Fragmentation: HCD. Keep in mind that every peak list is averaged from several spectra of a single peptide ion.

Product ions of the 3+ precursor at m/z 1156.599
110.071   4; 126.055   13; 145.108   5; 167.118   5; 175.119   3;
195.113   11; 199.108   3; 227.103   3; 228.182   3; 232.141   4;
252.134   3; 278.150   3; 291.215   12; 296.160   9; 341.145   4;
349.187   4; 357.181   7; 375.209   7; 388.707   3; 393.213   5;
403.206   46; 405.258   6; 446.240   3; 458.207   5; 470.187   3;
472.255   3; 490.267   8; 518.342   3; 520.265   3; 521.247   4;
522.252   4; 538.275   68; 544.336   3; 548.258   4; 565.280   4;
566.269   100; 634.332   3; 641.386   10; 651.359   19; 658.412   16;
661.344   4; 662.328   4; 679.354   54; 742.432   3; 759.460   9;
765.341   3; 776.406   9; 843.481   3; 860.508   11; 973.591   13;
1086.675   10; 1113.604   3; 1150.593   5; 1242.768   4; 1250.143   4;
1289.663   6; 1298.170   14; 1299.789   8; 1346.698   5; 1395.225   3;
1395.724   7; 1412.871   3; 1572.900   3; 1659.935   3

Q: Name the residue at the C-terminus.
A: Lysine, symbol K.

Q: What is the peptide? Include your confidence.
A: (+144.10)-SGNYLPPPPTPENEGNSC(+57.02)LGGVILTTPNRK(+144.10) (almost certain)

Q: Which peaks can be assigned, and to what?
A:
y1 291.22
y4 658.41
y5 759.46
y6 860.51
y7 973.59
y8 1086.68
y10 1242.77
y11 1299.79
y12 1412.87
y13 1572.90
y14 1659.94
y20 2+ 1150.59
y23 2+ 1298.17
y24 2+ 1346.70
y25 2+ 1395.23
b1 232.14
b3 403.21
b4 566.27
b5 679.35
b6 776.41
y3-NH3 544.34
y4-NH3 641.39
y5-NH3 742.43
y6-NH3 843.48
y23-NH3 2+ 1289.66
b4-H2O 548.26
b5-H2O 661.34
b5-NH3 662.33
a3 375.21
a4 538.28
a5 651.36
internal PP-CO 167.12
internal PP 195.11
internal PT 199.11
internal PE 227.10
internal PPT-H2O 278.15
internal PPT 296.16
internal PEN 341.15
internal PPPT 393.21
internal PENE 470.19
internal PPPPT 490.27
internal PPTPE 522.25
whole tag 145.11
y25 2+ 13C 1395.72

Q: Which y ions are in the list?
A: y1, y4, y5, y6, y7, y8, y10, y11, y12, y13, y14, y20, y23, y24 and y25.